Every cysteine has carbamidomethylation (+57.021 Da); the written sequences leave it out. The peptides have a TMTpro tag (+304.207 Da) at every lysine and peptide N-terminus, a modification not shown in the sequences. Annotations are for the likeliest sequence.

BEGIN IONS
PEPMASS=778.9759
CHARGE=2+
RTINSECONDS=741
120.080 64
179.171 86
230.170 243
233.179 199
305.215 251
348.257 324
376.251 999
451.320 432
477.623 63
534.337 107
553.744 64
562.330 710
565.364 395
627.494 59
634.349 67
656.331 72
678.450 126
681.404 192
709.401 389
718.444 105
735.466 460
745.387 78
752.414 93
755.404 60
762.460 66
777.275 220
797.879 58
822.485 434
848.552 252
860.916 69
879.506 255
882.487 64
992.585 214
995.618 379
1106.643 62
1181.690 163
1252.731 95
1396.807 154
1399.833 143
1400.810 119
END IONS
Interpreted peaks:
y1 +K	451.320
y2 +N	565.364
y3 +L	678.450
y4 +G	735.466
y5 +L	848.552
y6 +F	995.618
y7 +W	1181.690
b1 +A	376.251
b2 +W	562.330
b3 +F	709.401
b4 +L	822.485
b5 +G	879.506
b6 +L	992.585
b7 +N	1106.643
y4-NH3	718.444
a1	348.257
a2	534.337
a3	681.404
imm F	120.080
tag ion	305.215
Top candidate: AWFLGLNK
Conf.: secure
Alternatives: nothing close
Error: +0.0 ppm; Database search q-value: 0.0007; Observed mass: 1555.937 Da; Stretches of unproven order: none

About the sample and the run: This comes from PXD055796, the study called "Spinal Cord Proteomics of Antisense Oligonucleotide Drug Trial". Origin (species): Homo sapiens. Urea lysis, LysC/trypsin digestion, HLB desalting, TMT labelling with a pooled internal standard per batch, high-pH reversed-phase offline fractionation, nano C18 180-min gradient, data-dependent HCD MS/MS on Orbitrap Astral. The sample: run type: fraction series; material: spinal cord tissue; extract: high-pH reversed-phase peptide fraction; fraction: 56. Protease used: trypsin. Spectra from Orbitrap Astral, fragmentation method HCD.